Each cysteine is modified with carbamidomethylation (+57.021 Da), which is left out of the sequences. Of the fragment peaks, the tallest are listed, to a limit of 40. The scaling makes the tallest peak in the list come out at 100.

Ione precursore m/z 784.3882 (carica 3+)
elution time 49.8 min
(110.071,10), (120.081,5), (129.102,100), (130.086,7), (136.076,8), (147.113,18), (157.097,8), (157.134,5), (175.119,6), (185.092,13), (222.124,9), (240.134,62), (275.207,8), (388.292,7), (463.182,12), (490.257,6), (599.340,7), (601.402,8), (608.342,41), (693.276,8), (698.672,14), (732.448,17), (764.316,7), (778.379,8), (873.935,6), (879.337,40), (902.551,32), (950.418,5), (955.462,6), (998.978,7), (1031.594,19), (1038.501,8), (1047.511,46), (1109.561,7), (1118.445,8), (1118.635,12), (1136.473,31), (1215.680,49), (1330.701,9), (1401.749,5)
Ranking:
1) EKPSYDTEADPSEGLMNVLKK	0.99
Chemical formula: C101H163N25O37S | Calculated monoisotopic mass: 2350.1362 Da | Precursor error: +2.8 ppm | Cleavages seen: 15 of 20 | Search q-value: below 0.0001 | From protein: Calcyclin-binding protein (Cacybp, Q9CXW3) | Residues: 178-198 | Organism: Mus musculus | Observed mass: 2350.143 Da
Peak annotations:
(110.071,10) = unknown, (120.081,5) = unknown, (129.102,100) = y1-H2O, (130.086,7) = y1-NH3, (136.076,8) = imm. Y, (147.113,18) = y1, (157.097,8) = PS-CO internal, (157.134,5) = unknown, (175.119,6) = unknown, (185.092,13) = PS internal, (222.124,9) = unknown, (240.134,62) = b2-H2O, (275.207,8) = y2, (388.292,7) = y3, (463.182,12) = PSYD internal, (490.257,6) = unknown, (599.340,7) = y11-H2O(2+), (601.402,8) = y5, (608.342,41) = y11(2+), (693.276,8) = PSYDTE internal, (698.672,14) = y19(3+), (732.448,17) = y6, (764.316,7) = unknown, (778.379,8) = precursor-H2O(3+), (873.935,6) = y16(2+), (879.337,40) = unknown, (902.551,32) = y8, (950.418,5) = b8, (955.462,6) = y17(2+), (998.978,7) = y18(2+), (1031.594,19) = y9, (1038.501,8) = y19-H2O(2+), (1047.511,46) = y19(2+), (1109.561,7) = unknown, (1118.445,8) = b10-H2O, (1118.635,12) = y10, (1136.473,31) = b10, (1215.680,49) = y11, (1330.701,9) = y12, (1401.749,5) = y13

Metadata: Species in the dataset: Homo sapiens and Mus musculus. The sample: strain: C57BL/6; material: cerebellum; genotype: Sacs knockout; extract: whole tissue lysate (8 M urea); method: Orbitrap Exploris 480. Proteolytic enzyme: trypsin. Fragmentation = HCD.